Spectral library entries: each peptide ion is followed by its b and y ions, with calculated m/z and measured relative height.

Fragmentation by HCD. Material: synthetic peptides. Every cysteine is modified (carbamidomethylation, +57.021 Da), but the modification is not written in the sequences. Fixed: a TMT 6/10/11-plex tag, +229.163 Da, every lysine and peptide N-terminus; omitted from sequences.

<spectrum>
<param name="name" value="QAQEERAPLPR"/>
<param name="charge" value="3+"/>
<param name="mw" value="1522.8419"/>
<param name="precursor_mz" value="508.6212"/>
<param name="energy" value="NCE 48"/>
<mass>175.119 193.132 241.658 272.172 355.227 358.229 385.256 419.748 429.266 482.309 486.259 521.778 553.346 557.324 570.304 583.817 686.367 815.410</mass>
<ab>730 21 43 559 43 999 118 43 623 473 322 21 258 344 21 11 204 118</ab>
<ann>"y1" "y3^2+" "y4^2+" "y2" "y6^2+" "b1" "y3" "y7^2+" "b2" "y4" "b6^2+" "b7^2+" "y5" "b3" "b8^2+" "y10^2+" "b4" "b5"</ann>
</spectrum>

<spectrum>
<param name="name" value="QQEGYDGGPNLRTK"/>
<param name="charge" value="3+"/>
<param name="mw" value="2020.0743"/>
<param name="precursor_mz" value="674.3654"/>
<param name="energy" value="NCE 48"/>
<mass>317.216 358.229 373.758 376.276 477.323 486.287 507.816 536.327 615.330 633.424 672.351 703.883 835.415 950.442 957.604 1007.463 1064.485 1071.647 1186.674 1406.759</mass>
<ab>20 999 40 519 719 470 20 310 290 30 390 20 70 150 30 80 90 130 20 20</ab>
<ann>"y3^2+" "b1" "y4^2+" "y1" "y2" "b2" "y7^2+" "y8^2+" "b3" "y3" "b4" "y11^2+" "b5" "b6" "y6" "b7" "b8" "y8" "y9" "y11"</ann>
</spectrum>

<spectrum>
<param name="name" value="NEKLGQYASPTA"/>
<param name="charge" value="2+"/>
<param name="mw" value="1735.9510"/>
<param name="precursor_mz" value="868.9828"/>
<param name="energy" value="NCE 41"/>
<mass>191.103 288.155 344.213 375.187 473.256 564.843 646.374 681.893 725.409 830.514 943.598 1000.619 1128.678 1291.741 1362.778</mass>
<ab>260 410 160 60 200 999 569 280 110 150 80 70 120 50 20</ab>
<ann>"y2" "y3" "b1" "y4" "b2" "b6^2+" "b7^2+" "b8^2+" "b9^2+" "b3" "b4" "b5" "b6" "b7" "b8"</ann>
</spectrum>

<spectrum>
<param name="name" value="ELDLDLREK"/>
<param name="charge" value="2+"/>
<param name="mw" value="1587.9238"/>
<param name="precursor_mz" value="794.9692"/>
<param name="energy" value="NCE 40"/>
<mass>359.213 376.276 387.755 472.297 501.811 505.318 587.324 700.408 774.503 815.435 928.519 1002.615 1230.725</mass>
<ab>430 859 360 120 110 250 599 80 999 629 60 240 70</ab>
<ann>"b1" "y1" "y4^2+" "b2" "y6^2+" "y2" "b3" "b4" "y4" "b5" "b6" "y6" "y8"</ann>
</spectrum>

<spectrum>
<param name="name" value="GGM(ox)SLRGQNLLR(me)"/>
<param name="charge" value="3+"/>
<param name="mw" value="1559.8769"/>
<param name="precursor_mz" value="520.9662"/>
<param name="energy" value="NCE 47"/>
<mass>189.135 287.192 302.219 344.213 415.303 435.767 491.249 492.309 516.777 529.346 535.825 573.798 578.281 609.343 657.404 691.365 714.426</mass>
<ab>999 180 90 490 70 30 170 370 40 110 200 60 60 20 70 20 400</ab>
<ann>"y1" "b1" "y2" "b2" "y3" "y7^2+" "b3" "y8^2+" "b8^2+" "y4" "y9^2+" "b9^2+" "b4" "y10^2+" "y5" "b5" "y6"</ann>
</spectrum>

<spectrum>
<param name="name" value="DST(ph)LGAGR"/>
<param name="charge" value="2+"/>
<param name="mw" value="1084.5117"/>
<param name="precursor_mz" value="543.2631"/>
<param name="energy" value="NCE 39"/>
<mass>175.119 232.140 303.178 345.197 360.199 432.229 473.283</mass>
<ab>929 180 180 799 470 210 999</ab>
<ann>"y1" "y2" "y3" "b1" "y4" "b2" "y5"</ann>
</spectrum>

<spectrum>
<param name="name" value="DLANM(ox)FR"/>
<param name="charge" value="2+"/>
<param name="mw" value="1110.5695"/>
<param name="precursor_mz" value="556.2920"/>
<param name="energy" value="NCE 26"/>
<mass>175.119 322.187 345.197 458.281 469.223 529.318 583.266 643.361 654.303 767.387 790.397 937.465</mass>
<ab>929 250 999 500 50 420 70 609 200 529 579 350</ab>
<ann>"y1" "y2" "b1" "b2" "y3" "b3" "y4" "b4" "y5" "y6" "b5" "b6"</ann>
</spectrum>

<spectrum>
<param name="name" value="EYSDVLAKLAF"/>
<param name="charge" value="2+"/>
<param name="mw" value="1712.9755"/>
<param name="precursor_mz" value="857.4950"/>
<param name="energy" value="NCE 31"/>
<mass>166.086 359.213 522.276 609.308 682.895 707.465 724.335 739.437 774.956 778.502 823.404 891.586 936.488 990.655 1007.525 1105.682 1192.714 1355.777</mass>
<ab>10 230 130 60 749 160 599 889 999 210 190 220 250 350 190 90 150 180</ab>
<ann>"y1" "b1" "b2" "b3" "b8^2+" "y4" "b4" "b9^2+" "b10^2+" "y5" "b5" "y6" "b6" "y7" "b7" "y8" "y9" "y10"</ann>
</spectrum>

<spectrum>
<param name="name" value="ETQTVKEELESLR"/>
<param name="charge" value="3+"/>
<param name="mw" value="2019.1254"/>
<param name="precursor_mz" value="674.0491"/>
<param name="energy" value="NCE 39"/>
<mass>175.119 288.203 359.213 375.235 460.260 504.278 573.350 588.319 616.856 617.362 637.871 666.390 689.367 702.393 716.914 746.404 758.935 780.943 788.435 823.456 831.467 866.972 875.447 923.514 1232.705</mass>
<ab>999 60 450 500 160 40 360 220 130 380 310 120 250 659 130 210 270 90 150 529 370 330 170 400 50</ab>
<ann>"y1" "y2" "b1" "y3" "b2" "y4" "b6^2+" "b3" "y8^2+" "y5" "b7^2+" "y9^2+" "b4" "b8^2+" "y10^2+" "y6" "b9^2+" "y11^2+" "b5" "b10^2+" "y12^2+" "b11^2+" "y7" "b12^2+" "y8"</ann>
</spectrum>

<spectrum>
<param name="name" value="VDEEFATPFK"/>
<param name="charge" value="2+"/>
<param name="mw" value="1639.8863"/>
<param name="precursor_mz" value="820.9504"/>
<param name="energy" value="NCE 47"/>
<mass>329.239 376.276 444.266 523.344 573.308 620.397 702.351 721.445 792.482 849.419 920.456 1021.504</mass>
<ab>370 569 999 140 430 440 669 50 20 270 110 20</ab>
<ann>"b1" "y1" "b2" "y2" "b3" "y3" "b4" "y4" "y5" "b5" "b6" "b7"</ann>
</spectrum>

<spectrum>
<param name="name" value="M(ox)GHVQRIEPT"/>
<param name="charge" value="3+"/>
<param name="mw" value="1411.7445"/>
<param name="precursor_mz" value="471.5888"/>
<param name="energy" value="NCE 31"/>
<mass>120.066 217.118 286.147 335.681 377.206 399.710 421.740 434.227 477.761 490.270 518.780 534.303 571.286 598.824 615.346 743.405 842.473</mass>
<ab>50 929 420 80 20 40 30 60 160 20 30 80 280 999 100 480 280</ab>
<ann>"y1" "y2" "b3^2+" "b4^2+" "b1" "b5^2+" "y7^2+" "b2" "b6^2+" "y8^2+" "y9^2+" "b7^2+" "b3" "b8^2+" "y5" "y6" "y7"</ann>
</spectrum>

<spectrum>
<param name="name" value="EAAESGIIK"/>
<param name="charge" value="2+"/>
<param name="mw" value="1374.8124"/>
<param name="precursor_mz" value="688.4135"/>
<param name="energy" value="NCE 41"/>
<mass>359.213 376.276 430.250 489.360 501.287 602.444 630.330 659.465 717.362 746.497 774.383 875.540 887.467 946.577 1000.551 1017.614</mass>
<ab>649 999 490 470 430 50 529 170 260 360 759 160 639 220 260 270</ab>
<ann>"b1" "y1" "b2" "y2" "b3" "y3" "b4" "y4" "b5" "y5" "b6" "y6" "b7" "y7" "b8" "y8"</ann>
</spectrum>